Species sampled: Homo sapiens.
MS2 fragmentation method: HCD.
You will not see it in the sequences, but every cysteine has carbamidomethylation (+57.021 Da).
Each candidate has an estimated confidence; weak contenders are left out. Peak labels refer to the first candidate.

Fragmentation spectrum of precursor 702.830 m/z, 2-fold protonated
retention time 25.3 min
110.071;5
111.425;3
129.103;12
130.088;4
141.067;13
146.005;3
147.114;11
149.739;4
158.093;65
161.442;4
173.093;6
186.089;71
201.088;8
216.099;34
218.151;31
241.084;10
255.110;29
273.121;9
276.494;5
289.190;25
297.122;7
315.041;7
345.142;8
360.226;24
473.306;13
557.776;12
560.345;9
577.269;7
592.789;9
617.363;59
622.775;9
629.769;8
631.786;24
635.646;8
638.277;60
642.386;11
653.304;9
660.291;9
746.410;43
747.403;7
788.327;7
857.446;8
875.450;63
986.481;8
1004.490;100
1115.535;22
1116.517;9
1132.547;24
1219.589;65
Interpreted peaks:
- y(1) +K, 147.114
- y(2) +A, 218.151
- y(3) +A, 289.190
- y(4) +A, 360.226
- y(5) +L, 473.306
- y(6) +S, 560.345
- y(7) +G, 617.363
- y(8) +E, 746.410
- y(9) +E, 875.450
- y(10) +E, 1004.490
- y(11) +Q, 1132.547
- y(12) +S, 1219.589
- b(2) +NA, 186.089
- b(3) +S, 273.121
- y(1)-18, 129.103
- y(1)-17, 130.088
- y(9)-18, 857.446
- y(10)-18, 986.481
- y(11)-17, 1115.535
- y(11)-18(2+), 557.776
- b(3)-18, 255.110
- a(2), 158.093
- SQ internal, 216.099
- SQE internal, 345.142
Top hit: NASQEEEGSLAAAK
P(correct): 0.90
Formula: C56H93N17O25 | Calculated monoisotopic mass: 1403.6529 Da | Intensity explained: 75% | Bonds covered: 12 of 13 | Organism: Homo sapiens | Measured neutral mass: 1403.645 Da | Stretches of unproven order: N1-A2